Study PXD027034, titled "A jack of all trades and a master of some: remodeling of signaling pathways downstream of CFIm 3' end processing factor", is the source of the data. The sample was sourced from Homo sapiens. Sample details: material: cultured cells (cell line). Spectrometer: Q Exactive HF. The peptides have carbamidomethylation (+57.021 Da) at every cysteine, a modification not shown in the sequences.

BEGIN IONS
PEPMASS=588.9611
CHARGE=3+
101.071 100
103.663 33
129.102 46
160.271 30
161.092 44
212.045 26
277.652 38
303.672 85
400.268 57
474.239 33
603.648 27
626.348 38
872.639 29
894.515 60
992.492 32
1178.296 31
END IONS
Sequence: none found
Neutral mass: 1763.861 Da